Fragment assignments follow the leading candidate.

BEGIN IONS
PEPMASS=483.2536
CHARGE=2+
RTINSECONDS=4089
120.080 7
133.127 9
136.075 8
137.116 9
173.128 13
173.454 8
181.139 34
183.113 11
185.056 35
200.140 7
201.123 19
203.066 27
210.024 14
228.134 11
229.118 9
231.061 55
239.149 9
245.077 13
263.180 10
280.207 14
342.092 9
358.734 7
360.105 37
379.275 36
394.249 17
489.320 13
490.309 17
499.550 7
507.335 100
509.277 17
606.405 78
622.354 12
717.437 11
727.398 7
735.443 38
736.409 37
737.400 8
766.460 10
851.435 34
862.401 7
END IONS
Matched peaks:
y_1+: 181.139
internal VQ-CO: 200.140
internal EV-CO: 201.123
a_2+: 203.066
internal VQ: 228.134
internal EV: 229.118
b_2+: 231.061
internal DE: 245.077
y_2-NH3+: 263.180
y_2+: 280.207
b_3-H2O+: 342.092
b_3+: 360.105
y_3+: 379.275
y_4-NH3+: 490.309
y_4+: 507.335
y_5+: 606.405
y_6-H2O+: 717.437
y_6+: 735.443
Sequence: DDEVQVVR[Label:13C(6)] 99%
Elemental formula: C33[13C]6H66N12O16; Calculated monoisotopic mass: 964.4921 Da; Mass error: +0.6 ppm; Share of listed intensity explained: 64%; Bond coverage: 6 of 7; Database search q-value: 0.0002; Neutral mass: 964.493 Da; Stretches of unproven order: none

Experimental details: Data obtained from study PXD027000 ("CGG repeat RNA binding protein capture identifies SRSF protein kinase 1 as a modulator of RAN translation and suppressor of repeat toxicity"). In terms of species, the sample is from Homo sapiens. Conditions of this sample: strain: HEK293T; material: cells; extract: FLAG pull-down of PP7-tagged RNA. enzyme=trypsin. The spectra come from Orbitrap Fusion, and fragmentation was by HCD.